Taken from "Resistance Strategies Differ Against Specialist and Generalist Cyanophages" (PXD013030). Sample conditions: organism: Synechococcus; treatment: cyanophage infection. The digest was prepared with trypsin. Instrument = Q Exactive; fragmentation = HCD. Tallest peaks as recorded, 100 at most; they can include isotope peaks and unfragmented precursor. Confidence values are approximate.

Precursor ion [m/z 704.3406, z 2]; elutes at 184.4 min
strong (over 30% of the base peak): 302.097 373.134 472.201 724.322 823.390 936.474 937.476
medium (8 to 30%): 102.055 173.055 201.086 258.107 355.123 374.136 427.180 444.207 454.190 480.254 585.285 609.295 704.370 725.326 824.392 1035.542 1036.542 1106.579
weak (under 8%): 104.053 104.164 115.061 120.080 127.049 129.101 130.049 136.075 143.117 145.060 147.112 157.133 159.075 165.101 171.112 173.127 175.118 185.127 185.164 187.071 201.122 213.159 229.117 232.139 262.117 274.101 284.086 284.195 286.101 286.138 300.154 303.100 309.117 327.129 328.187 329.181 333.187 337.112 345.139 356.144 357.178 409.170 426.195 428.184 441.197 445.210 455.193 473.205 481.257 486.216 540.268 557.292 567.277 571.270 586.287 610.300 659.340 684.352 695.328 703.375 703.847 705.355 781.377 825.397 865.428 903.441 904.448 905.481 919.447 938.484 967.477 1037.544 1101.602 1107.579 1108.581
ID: DGEAVIVDEFTGR, probability 99%
Modified residues: none
Calculated mass: 1406.6678 Da
Bond coverage: 11 of 12
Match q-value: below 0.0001
Neutral mass: 1406.667 Da
Labelled peaks:
m/z 102.055: imm E
m/z 120.080: imm F
m/z 143.117: int(AV-28)
m/z 145.060: a(2)
m/z 159.075: int(TG)
m/z 171.112: int(AV)
m/z 173.055: b(2)
m/z 175.118: y(1)
m/z 185.164: int(VI-28)
m/z 187.071: int(GE)
m/z 201.086: int(EA)
m/z 213.159: int(VI)
m/z 232.139: y(2)
m/z 258.107: int(GEA)
m/z 274.101: a(3)
m/z 284.086: b(3)-18
m/z 284.195: int(AVI)
m/z 300.154: int(EAV)
m/z 302.097: b(3)
m/z 303.100: b(3) isotope
m/z 328.187: int(IVD)
m/z 333.187: y(3)
m/z 345.139: a(4)
m/z 355.123: b(4)-18
m/z 357.178: int(GEAV)
m/z 373.134: b(4)
m/z 374.136: b(4) isotope
m/z 444.207: a(5)
m/z 445.210: a(5) isotope
m/z 454.190: b(5)-18
m/z 455.193: b(5)-18 isotope
m/z 472.201: b(5)
m/z 473.205: b(5) isotope
m/z 480.254: y(4)
m/z 481.257: y(4) isotope
m/z 557.292: a(6)
m/z 567.277: b(6)-18
m/z 585.285: b(6)
m/z 586.287: b(6) isotope
m/z 609.295: y(5)
m/z 610.300: y(5) isotope
m/z 684.352: b(7)
m/z 695.328: p-18^2
m/z 724.322: y(6)
m/z 725.326: y(6) isotope
m/z 823.390: y(7)
m/z 824.392: y(7) isotope
m/z 825.397: y(7) 2nd isotope
m/z 919.447: y(8)-17
m/z 936.474: y(8)
m/z 937.476: y(8) isotope
m/z 938.484: y(8) 2nd isotope
m/z 1035.542: y(9)
m/z 1036.542: y(9) isotope
m/z 1037.544: y(9) 2nd isotope
m/z 1106.579: y(10)
m/z 1107.579: y(10) isotope
m/z 1108.581: y(10) 2nd isotope